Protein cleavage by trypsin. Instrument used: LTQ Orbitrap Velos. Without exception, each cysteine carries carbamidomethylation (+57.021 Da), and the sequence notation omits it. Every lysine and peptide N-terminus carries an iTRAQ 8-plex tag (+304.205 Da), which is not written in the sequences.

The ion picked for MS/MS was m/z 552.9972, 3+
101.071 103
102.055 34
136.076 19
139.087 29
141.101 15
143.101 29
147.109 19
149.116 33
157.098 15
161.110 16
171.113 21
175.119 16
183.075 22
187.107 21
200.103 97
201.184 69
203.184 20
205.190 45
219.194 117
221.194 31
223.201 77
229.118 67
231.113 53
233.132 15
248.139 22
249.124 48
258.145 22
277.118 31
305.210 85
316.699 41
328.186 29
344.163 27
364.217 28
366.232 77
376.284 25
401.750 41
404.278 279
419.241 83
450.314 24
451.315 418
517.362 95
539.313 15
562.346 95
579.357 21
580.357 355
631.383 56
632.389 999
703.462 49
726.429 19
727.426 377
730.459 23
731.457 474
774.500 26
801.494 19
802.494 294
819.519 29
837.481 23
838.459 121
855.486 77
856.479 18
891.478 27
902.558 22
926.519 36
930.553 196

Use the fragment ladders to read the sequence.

The precursor has m/z 552.9972 and charge 3+, which gives a neutral mass of 1655.970 Da.

y ladder (C-terminus first), start = water + proton (19.018):
y1 451.315: +432.297 = K(+304.21)
y2 580.357: +129.042 = E
y3 727.426: +147.069 = F
y4 855.486: +128.060 = Q
y5 926.519: +71.033 = A
Spacing between the final y ion and MH+: 730.46 = residues not identified by this step

From the N-terminus, the b series, with one proton (1.007) as its origin:
b1 404.278: +403.271 = V with the terminal +304.21
b2 517.362: +113.084 = L/I
b3 632.389: +115.027 = D
b4 731.457: +99.068 = V
b5 802.494: +71.037 = A
b6 930.553: +128.059 = Q
Taking water and the last b ion from MH+ leaves 708.41 = residues not identified by this step

The peptide that matches is VLDVAQFEK, with a calculated mass of 1655.971 Da. The mass differences alone cannot distinguish L from I.

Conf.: confident, 99%
Peak identities: 451.32: y1 | 580.36: y2 | 727.43: y3 | 364.22: y3^2+ | 855.49: y4 | 926.52: y5 | 404.28: b1 | 517.36: b2 | 632.39: b3 | 731.46: b4 | 802.49: b5 | 930.55: b6 | 562.35: y2-18 | 837.48: y4-18 | 838.46: y4-17 | 419.24: y4-18^2+ | 376.28: a1 | 703.46: a4 | 774.50: a5 | 902.56: a6 | 171.11: internal VA | 200.10: internal AQ | 229.12: internal LD | 249.12: internal FE-28 | 277.12: internal FE | 328.19: internal LDV | 101.07: imm Q | 102.06: imm E | 305.21: whole tag